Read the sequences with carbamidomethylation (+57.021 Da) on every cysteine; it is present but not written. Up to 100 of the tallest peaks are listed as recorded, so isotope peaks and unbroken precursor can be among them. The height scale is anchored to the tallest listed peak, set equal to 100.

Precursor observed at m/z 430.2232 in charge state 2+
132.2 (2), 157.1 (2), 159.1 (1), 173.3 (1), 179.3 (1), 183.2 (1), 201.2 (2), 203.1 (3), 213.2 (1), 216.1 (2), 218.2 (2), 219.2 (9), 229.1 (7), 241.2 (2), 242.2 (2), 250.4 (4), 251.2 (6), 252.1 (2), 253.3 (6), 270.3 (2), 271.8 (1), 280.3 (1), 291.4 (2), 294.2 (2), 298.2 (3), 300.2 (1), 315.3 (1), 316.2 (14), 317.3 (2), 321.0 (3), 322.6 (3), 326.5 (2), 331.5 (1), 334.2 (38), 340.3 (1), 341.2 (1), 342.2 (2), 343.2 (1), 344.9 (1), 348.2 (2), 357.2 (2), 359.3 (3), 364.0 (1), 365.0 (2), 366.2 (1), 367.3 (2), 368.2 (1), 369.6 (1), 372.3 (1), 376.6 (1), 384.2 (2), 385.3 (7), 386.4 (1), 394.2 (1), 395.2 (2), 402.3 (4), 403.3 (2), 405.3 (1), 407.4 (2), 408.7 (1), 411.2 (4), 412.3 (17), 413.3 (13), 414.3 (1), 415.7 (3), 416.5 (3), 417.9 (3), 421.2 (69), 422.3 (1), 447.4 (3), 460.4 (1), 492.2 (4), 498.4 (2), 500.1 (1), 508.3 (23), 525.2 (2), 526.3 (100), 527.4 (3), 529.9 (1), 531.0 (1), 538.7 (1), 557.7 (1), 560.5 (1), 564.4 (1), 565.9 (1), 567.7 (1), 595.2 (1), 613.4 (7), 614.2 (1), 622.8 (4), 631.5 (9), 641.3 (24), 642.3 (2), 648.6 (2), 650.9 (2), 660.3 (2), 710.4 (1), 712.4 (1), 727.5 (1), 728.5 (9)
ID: LDPSIDSL
Reliability: high
Close rivals: none
Monoisotopic mass: 858.4335 Da; Mass error: -1.9 ppm; Share of listed intensity explained: 65%; Bond coverage: 5 of 7; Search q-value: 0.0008; Measured neutral mass: 858.432 Da; Peptide ends: one end was not made by the enzyme; Order not fixed by the main ion series: L1-D2, P3-S4
Identified fragments:
132.2  y1+
219.2  y2+
334.2  y3+
447.4  y4+
631.5  y6+
229.1  b2+
413.3  b4+
526.3  b5+
641.3  b6+
728.5  b7+
316.2  y3-H2O+
508.3  b5-H2O+
298.2  a3+
421.2  precursor-H2O++
414.3  b4+ isotope
527.4  b5+ isotope
642.3  b6+ isotope

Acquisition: Organism of origin: Bacillus subtilis subsp. subtilis str. 168. Sample details: strain: 168 trp+; material: cells (intracellular proteins); extract: Lys-C digest; method: LTQ Orbitrap Elite, CID. Spectra were acquired by CID fragmentation. Fragment masses are of low resolution, good to about 0.5 m/z.